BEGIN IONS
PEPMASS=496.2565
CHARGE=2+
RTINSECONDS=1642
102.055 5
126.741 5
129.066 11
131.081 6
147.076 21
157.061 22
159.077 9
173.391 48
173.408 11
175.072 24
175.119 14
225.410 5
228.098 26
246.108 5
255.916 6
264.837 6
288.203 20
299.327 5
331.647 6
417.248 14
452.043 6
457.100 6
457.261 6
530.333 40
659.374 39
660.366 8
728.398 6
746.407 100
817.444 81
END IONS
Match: SSASELQ(deam)LR (confidence 99%)
Molecular formula: C40H70N12O17 | Calculated monoisotopic mass: 990.4982 Da | Precursor mass error: +0.3 ppm | Share of listed intensity explained: 77% | Protein: Uncharacterized protein (FEAC_23670, A0A0D8FRH9) | Position in protein: 154-162 | Organism: Ferrimicrobium acidiphilum | Neutral mass: 990.498 Da | Order taken from the database: none
Ion assignments:
* 102.055 = immonium E
* 131.081 = internal-SA-CO
* 147.076 = a2
* 157.061 = b2-H2O
* 159.077 = internal-SA
* 175.072 = b2
* 175.119 = y1
* 228.098 = b3-H2O
* 246.108 = b3
* 288.203 = y2
* 417.248 = y3
* 530.333 = y4
* 659.374 = y5
* 728.398 = y6-H2O
* 746.407 = y6
* 817.444 = y7

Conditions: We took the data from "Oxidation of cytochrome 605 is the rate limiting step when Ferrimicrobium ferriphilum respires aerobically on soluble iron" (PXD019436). This sample is of Ferrimicrobium acidiphilum DSM 19497 origin. Digestion protease: trypsin. MS2 spectra: HCD, acquired on Orbitrap Fusion.